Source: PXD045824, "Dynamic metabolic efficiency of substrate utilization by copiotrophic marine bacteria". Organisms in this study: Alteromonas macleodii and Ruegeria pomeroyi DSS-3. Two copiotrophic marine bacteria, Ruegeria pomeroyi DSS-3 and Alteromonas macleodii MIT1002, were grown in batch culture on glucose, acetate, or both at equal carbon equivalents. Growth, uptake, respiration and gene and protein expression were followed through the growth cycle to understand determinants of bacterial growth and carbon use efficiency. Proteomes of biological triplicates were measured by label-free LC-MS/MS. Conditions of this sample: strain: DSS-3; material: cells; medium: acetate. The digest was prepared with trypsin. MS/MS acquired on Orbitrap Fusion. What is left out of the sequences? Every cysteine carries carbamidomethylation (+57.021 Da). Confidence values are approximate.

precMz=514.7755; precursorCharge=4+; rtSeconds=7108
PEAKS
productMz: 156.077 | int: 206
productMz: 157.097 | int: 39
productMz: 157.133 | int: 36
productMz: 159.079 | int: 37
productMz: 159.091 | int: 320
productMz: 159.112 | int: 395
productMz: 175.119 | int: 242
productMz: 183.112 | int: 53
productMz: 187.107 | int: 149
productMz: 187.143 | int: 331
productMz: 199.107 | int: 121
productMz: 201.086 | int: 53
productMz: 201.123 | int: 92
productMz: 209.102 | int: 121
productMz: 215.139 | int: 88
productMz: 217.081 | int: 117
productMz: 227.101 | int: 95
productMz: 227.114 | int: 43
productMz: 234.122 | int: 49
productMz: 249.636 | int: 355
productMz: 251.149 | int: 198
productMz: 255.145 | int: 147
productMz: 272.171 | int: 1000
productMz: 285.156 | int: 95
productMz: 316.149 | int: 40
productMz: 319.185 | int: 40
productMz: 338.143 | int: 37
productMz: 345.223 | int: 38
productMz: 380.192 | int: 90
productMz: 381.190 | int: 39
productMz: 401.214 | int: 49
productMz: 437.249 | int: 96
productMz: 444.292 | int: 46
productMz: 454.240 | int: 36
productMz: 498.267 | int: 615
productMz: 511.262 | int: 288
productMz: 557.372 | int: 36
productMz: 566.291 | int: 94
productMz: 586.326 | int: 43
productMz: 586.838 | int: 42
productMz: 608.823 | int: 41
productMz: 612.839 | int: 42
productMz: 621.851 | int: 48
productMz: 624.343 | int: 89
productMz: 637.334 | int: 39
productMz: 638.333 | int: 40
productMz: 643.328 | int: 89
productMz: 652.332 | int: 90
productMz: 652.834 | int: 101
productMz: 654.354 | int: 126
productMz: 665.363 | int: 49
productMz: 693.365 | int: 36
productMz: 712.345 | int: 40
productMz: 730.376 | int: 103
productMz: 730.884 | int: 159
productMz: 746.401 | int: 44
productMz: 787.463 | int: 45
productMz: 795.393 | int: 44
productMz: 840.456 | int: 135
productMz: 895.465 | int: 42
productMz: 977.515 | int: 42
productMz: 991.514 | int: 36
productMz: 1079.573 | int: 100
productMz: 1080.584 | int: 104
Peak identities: 175.119 -> y1 | 272.171 -> y2 | 401.214 -> y3 | 498.267 -> y4 | 249.636 -> y4²⁺ | 654.354 -> y6 | 840.456 -> y8 | 977.515 -> y9 | 187.107 -> b2 | 437.249 -> b4 | 566.291 -> b5 | 665.363 -> b6 | 1079.573 -> b10 | 608.823 -> b11²⁺ | 652.332 -> b12²⁺ | 730.376 -> b14²⁺ | 255.145 -> y2-NH3 | 637.334 -> y6-NH3 | 643.328 -> b12-H2O²⁺ | 159.112 -> a2 | 157.097 -> int VG | 187.143 -> int TI-CO | 199.107 -> int PE-CO | 209.102 -> int AH | 215.139 -> int TI | 227.101 -> int PE | 251.149 -> int IH | 380.192 -> int IHE | 381.190 -> int HSVG | 652.834 -> b12²⁺ M+1 | 730.884 -> b14²⁺ M+1 | 1080.584 -> b10 M+1
Shortlist: {"SVIHEVETIAHSVGVPEPR": "confident, 99%"}
Modified residues: none; Molecular formula: C90H146N26O29; Calculated mass: 2055.0749 Da; Precursor mass error: -1.0 ppm; Share of listed intensity explained: 71%; Bonds covered: 13 of 18; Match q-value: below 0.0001; Source protein: Glutamate synthase family protein (SPO3272, Q5LND9); Residues whose order the peaks leave open: S1-V2, I3-H4, E7-A10